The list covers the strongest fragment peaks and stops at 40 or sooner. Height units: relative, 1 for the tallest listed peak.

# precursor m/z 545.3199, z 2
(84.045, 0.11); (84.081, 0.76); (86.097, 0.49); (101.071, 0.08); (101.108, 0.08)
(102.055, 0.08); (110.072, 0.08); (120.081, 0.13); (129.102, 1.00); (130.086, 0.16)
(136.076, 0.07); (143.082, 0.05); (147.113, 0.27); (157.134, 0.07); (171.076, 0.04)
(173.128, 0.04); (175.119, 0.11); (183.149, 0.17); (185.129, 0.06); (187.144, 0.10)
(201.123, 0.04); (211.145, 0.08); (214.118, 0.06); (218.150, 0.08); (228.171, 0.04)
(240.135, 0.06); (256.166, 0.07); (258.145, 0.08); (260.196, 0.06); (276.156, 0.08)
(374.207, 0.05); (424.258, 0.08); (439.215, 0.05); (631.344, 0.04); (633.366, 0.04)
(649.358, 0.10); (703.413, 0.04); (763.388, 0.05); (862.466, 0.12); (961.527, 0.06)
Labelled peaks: 147.113: y1, 276.156: y2, 649.358: y5, 862.466: y7, 961.527: y8, 228.171: b2, 129.102: y1-H2O, 130.086: y1-NH3, 258.145: y2-H2O, 631.344: y5-H2O, 211.145: b2-NH3, 424.258: b4-NH3, 101.108: a1, 374.207: int. P[+15.9949]LF, 84.045: Imm-E-H2O, 84.081: Imm-K-NH3, 86.097: Imm-L/I, 102.055: Imm-E, 120.081: Imm-F
First choice: KVVNP[+15.9949]LFEK (confidence 0.65)
Observed mass: 1088.625 Da

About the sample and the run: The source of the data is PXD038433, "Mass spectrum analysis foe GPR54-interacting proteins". In terms of species, the sample is from Mus musculus. Recorded for this sample: strain: RAW264.7; material: macrophage cell line whole-cell lysate; time: 20 minutes; extract: anti-Gpr54 immunoprecipitation, on-bead tryptic digest. The proteins had been digested by trypsin. MS/MS on Q Exactive, fragmentation by HCD.